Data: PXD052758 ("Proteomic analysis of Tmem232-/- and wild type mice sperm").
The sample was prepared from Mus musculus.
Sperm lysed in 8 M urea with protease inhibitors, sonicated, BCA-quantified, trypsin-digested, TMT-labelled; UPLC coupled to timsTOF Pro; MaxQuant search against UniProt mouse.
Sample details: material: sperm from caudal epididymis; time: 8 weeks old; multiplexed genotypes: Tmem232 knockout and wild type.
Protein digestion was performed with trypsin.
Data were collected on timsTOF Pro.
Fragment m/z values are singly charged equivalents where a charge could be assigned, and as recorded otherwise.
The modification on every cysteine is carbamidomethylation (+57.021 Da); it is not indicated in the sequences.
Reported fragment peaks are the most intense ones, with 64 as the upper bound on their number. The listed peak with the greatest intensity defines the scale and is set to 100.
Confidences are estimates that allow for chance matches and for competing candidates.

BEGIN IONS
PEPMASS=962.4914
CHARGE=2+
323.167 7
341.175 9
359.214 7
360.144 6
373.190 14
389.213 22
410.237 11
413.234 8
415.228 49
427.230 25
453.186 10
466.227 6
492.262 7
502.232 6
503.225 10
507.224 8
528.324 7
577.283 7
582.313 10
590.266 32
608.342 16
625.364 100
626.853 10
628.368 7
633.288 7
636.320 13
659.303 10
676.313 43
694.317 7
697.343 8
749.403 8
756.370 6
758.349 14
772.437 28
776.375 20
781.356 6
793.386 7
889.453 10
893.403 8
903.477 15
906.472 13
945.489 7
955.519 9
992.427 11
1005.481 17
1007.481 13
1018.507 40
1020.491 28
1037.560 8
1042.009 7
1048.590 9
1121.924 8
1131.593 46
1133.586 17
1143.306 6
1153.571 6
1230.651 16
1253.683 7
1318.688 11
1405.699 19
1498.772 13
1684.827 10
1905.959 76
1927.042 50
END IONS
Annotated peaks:
y3-NH3	341.175
b3	389.213
y4	415.228
b4-NH3	503.225
int IDMF	507.224
y5	528.324
b5-NH3	590.266
y6-NH3	608.342
y6	625.364
b6-H2O	676.313
b6	694.317
y7	772.437
b7-NH3	776.375
b7	793.386
b8-NH3	889.453
y8	903.477
b8	906.472
y9	1018.507
y10	1131.593
y11	1230.651
Call: QIFMSSVIDMFPIGPNK - 99%
Formula: C88H138N20O24S2; Calculated monoisotopic mass: 1922.9634 Da; Precursor mass error: +2.5 ppm; Matched intensity: 47%; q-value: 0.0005